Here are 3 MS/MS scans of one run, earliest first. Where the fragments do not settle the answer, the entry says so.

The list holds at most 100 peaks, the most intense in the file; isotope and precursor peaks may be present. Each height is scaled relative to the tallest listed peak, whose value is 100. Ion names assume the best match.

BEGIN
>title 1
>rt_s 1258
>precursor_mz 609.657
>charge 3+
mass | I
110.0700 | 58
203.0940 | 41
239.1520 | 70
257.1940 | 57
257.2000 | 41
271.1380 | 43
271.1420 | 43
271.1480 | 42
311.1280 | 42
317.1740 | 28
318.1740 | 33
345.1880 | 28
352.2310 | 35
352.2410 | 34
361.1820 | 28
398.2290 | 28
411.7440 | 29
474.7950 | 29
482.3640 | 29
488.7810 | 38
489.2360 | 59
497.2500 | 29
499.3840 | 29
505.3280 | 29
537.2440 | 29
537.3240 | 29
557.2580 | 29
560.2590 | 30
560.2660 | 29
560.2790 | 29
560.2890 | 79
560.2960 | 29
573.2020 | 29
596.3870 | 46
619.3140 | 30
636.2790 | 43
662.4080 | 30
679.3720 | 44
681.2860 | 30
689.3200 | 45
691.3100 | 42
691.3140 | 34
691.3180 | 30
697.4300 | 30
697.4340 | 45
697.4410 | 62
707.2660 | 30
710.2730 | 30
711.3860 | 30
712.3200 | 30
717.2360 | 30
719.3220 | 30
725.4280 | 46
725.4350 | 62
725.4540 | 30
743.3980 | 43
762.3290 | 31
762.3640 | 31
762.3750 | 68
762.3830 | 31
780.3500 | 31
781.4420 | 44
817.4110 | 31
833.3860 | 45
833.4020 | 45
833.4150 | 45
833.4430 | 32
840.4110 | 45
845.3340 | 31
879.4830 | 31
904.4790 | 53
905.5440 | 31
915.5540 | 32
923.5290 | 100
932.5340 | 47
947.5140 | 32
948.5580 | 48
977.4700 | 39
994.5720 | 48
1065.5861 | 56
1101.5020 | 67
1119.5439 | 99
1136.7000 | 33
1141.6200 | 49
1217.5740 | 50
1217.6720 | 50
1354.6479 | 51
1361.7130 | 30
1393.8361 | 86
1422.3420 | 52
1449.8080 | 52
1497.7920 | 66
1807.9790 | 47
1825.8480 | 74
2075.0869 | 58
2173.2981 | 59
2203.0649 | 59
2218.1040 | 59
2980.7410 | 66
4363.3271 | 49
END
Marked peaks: 489.2360 = y4+ | 560.2790 = y5+ | 691.3180 = y6+ | 762.3640 = y7+ | 833.4020 = y8+ | 596.3870 = b5+ | 725.4280 = b6+ | 411.7440 = b7++ | 923.5290 = b8+ | 994.5720 = b9+ | 1065.5861 = b10+ | 352.2310 = b3-NH3+ | 488.7810 = b9-H2O++ | 697.4340 = a6+ | 110.0700 = imm H
ID: LRVINEPTAAAMAYGLH
Est. probability: 99%

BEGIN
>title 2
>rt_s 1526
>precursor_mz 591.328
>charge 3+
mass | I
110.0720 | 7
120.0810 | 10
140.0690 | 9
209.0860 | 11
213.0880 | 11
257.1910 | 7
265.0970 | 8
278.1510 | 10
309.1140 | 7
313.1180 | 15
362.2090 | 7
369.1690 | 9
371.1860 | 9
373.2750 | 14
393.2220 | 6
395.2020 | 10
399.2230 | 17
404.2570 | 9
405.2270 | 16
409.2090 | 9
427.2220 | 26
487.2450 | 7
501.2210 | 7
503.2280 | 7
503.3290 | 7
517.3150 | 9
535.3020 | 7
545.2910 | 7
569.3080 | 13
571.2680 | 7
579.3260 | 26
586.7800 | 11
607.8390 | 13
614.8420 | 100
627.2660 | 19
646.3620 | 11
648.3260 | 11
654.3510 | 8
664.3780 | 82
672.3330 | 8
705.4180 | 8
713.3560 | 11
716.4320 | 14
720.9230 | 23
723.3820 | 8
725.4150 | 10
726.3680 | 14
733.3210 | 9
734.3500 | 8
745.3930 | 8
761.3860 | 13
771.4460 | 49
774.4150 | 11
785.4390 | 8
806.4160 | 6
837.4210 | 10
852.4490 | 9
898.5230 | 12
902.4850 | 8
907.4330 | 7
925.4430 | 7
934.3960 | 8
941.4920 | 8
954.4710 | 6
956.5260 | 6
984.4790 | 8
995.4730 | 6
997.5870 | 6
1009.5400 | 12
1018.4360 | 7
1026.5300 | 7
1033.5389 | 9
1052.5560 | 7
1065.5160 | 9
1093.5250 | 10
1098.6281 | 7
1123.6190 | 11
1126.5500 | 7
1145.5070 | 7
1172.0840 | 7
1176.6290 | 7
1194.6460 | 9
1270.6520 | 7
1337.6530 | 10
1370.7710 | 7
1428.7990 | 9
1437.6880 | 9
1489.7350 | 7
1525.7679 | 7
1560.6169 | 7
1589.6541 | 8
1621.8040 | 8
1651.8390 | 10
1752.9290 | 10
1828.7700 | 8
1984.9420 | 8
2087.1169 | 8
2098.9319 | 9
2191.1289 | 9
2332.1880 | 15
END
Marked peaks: 517.3150 = y5+ | 646.3620 = y6+ | 579.3260 = y10++ | 614.8420 = y11++ | 664.3780 = y12++ | 720.9230 = y13++ | 771.4460 = y14++ | 785.4390 = y7-NH3+ | 393.2220 = y7-NH3++ | 898.5230 = y8-NH3+ | 213.0880 = b2-H2O+ | 427.2220 = b4-H2O+
ID: ETTLVANQLREAASRL
Est. probability: 90%

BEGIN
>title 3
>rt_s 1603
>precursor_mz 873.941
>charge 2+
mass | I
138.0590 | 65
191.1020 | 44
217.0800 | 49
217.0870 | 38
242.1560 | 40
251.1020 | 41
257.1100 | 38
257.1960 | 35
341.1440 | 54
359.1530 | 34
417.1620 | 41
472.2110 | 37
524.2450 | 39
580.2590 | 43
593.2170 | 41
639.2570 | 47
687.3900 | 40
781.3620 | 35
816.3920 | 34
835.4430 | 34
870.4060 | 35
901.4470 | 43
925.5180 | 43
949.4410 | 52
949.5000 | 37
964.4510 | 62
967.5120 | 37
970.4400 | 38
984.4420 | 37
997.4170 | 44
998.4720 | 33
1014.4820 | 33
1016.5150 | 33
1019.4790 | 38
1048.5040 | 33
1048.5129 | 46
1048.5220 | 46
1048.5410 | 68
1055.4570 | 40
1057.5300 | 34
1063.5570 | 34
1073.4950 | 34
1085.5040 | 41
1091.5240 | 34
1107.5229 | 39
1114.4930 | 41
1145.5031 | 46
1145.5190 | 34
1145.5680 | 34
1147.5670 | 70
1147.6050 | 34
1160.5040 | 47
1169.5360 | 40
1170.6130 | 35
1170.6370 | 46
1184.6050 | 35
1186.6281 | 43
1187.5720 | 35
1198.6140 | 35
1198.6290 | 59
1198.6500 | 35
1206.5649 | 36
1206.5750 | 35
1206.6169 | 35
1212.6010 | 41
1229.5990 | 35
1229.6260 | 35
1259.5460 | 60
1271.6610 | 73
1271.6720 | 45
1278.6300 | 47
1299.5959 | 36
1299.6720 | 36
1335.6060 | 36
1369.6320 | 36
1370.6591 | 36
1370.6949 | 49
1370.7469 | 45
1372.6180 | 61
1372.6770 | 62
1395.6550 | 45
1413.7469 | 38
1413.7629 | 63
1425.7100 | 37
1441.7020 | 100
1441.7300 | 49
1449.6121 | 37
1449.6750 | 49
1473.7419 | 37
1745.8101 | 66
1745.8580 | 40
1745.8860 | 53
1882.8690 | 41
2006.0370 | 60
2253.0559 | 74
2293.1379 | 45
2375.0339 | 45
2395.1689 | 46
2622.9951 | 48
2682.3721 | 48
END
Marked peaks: 191.1020 = y2+ | 1091.5240 = y10+ | 1206.5750 = y11+ | 1335.6060 = y12+ | 1449.6750 = y13+ | 925.5180 = b8+ | 1198.6140 = b10+ | 1299.6720 = b11+ | 1370.6949 = b12+ | 1441.7300 = b13+ | 359.1530 = y4-H2O+ | 1271.6720 = a11+ | 1413.7469 = a13+
ID: IALNEDLRSWTAADTA
Est. probability: 60%
Other possibilities: LALNEDLRSWTAADTA - 25%
I/L variants: identical fragment masses.

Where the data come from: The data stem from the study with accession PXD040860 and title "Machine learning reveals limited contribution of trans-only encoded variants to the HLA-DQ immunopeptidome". The biological material was derived from Homo sapiens. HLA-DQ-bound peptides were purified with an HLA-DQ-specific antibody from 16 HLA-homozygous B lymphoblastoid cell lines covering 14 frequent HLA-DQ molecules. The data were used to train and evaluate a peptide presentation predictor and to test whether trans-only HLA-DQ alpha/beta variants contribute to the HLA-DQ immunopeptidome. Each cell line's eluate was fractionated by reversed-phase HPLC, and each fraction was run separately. Recorded for this sample: run type: fraction series; strain: IHW09013; material: HLA-homozygous B lymphoblastoid cells; medium: RPMI with 15% fetal bovine serum and sodium pyruvate; extract: HLA-DQ-bound peptides (SPVL3 antibody affinity eluate); fraction: RP-HPLC fraction 23. The analysis was done without digesting the sample with a protease. Run on TripleTOF 5600.